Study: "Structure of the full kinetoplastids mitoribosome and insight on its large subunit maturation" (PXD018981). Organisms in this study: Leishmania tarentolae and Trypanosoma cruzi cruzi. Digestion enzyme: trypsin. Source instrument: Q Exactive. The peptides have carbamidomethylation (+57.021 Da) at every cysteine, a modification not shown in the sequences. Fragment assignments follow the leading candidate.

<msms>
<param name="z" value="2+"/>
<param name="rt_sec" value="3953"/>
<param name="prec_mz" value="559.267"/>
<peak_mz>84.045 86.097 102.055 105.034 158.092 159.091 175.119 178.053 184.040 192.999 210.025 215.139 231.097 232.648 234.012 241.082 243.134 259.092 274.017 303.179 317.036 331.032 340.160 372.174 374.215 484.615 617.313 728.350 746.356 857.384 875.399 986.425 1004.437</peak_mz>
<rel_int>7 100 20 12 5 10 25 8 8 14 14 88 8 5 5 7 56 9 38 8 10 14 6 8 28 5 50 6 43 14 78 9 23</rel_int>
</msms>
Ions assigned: 175.119 (y1) | 303.179 (y2) | 374.215 (y3) | 617.313 (y5) | 746.356 (y6) | 875.399 (y7) | 1004.437 (y8) | 243.134 (b2) | 372.174 (b3) | 158.092 (y1-NH3) | 728.350 (y6-H2O) | 857.384 (y7-H2O) | 986.425 (y8-H2O) | 215.139 (a2) | 231.097 (int(EE-CO)) | 241.082 (int(EE-H2O)) | 259.092 (int(EE)) | 84.045 (immonium E-H2O) | 86.097 (immonium L/I) | 102.055 (immonium E) | 159.091 (immonium W)
Possible peptides:
* LEEEGWAQR (confident)
Mods: none | Monoisotopic mass: 1116.5200 Da | Matched intensity: 81% | Precursor neutral mass: 1116.519 Da